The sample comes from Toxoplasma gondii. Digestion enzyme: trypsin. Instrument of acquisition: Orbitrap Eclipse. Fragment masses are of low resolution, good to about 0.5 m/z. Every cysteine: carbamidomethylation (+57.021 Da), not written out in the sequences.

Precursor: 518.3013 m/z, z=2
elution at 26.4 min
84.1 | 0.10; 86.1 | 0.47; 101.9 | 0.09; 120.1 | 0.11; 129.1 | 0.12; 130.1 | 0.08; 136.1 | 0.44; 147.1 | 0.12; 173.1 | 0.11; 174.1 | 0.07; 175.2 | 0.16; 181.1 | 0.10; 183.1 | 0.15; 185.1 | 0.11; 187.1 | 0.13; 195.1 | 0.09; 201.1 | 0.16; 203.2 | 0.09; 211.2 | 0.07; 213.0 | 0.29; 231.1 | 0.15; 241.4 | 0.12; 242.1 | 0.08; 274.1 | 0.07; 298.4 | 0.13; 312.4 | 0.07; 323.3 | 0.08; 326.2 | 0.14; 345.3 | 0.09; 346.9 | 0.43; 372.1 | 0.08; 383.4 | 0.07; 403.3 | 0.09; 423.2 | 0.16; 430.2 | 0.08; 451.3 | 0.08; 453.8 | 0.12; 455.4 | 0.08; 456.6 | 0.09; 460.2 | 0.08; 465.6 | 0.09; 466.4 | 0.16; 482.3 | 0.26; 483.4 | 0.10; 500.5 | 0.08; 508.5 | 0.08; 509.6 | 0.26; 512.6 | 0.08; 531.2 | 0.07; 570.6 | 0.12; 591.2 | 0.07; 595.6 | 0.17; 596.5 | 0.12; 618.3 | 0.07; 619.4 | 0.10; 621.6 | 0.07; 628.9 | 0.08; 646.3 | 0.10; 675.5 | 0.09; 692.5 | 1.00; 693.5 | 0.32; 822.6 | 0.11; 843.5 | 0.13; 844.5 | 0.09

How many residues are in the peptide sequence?
The peptide has 9 residues.

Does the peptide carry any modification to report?
No, there is none to report.

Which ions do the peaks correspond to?
175.2: y1 +R, 345.3: y3 +AV, 482.3: y4 +H, 595.6: y5 +L, 298.4: y5++, 692.5: y6 +P, 346.9: y6++, 403.3: y7++ +L, 453.8: y8++ +T, 231.1: b2 +ET, 213.0: b2-H2O, 326.2: b3-H2O, 423.2: b4-H2O, 843.5: b8-H2O, 203.2: a2, 509.6: p-H2O++, 86.1: imm L/I, 483.4: y4 M+1, 693.5: y6 M+1, 844.5: b8-H2O M+1

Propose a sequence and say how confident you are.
{"ETLPLHAVR": "high"}

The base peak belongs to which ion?
For m/z 692.5, the assignment is y6: the last 6 residues (PLHAVR), charge 1+.

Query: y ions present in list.
y1, y3, y4, y5, y6, y7 and y8.